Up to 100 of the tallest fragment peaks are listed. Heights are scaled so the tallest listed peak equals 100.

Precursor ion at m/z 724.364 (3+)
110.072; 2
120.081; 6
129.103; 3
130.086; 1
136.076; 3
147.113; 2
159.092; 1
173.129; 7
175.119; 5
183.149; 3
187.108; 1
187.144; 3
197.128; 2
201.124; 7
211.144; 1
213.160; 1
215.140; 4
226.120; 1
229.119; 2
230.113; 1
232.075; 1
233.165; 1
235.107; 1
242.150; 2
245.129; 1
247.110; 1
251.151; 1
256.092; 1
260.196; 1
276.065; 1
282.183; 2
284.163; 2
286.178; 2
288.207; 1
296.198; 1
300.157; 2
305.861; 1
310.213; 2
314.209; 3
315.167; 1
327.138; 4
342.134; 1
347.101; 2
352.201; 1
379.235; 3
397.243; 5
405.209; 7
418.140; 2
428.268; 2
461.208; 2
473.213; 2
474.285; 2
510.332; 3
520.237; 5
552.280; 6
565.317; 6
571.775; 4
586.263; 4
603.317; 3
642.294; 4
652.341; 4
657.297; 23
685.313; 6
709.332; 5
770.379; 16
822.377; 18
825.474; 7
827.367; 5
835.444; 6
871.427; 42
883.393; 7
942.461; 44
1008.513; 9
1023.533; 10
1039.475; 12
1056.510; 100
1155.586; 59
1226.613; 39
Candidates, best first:
* SLLTLAADC(cam)AVNATLHDTER [very high]
Modifications: carbamidomethylation on C9 | Molecular formula: C90H151N27O33S | Bonds covered: 13 of 19 | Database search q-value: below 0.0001
Fragment annotation: 110.072 (H immonium); 173.129 (a2); 175.119 (y1); 187.144 (internal LT-CO); 197.128 (internal LT-H2O); 201.124 (b2); 215.140 (internal LT); 232.075 (internal C(cam)A); 251.151 (internal LH); 276.065 (internal DC(cam)); 286.178 (internal TLA); 296.198 (b3-H2O); 314.209 (b3); 347.101 (internal ADC(cam)); 352.201 (internal TLH); 397.243 (b4-H2O); 405.209 (y3); 418.140 (internal AADC(cam)); 510.332 (b5-H2O); 520.237 (y4); 657.297 (y5); 685.313 (y12-NH3++); 770.379 (y6); 822.377 (y15++); 871.427 (y7); 942.461 (y8); 1039.475 (y9-NH3); 1056.510 (y9); 1155.586 (y10); 1226.613 (y11)

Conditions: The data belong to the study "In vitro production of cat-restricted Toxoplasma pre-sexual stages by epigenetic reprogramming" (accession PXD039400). Species listed for the study: Homo sapiens and Toxoplasma gondii RH. Sample conditions: strain: RH AP2XII-1 mAID / AP2XI-2 mAID; material: infected human foreskin fibroblast cells; genotype: AP2XII-1 and AP2XI-2 conditional double knockdown (auxin-inducible degron); treatment: indole-3-acetic acid (AP2 depletion); time: 48 h; medium: DMEM with 10% fetal bovine serum. Digest: trypsin. The instrument in this experiment was Q Exactive HF.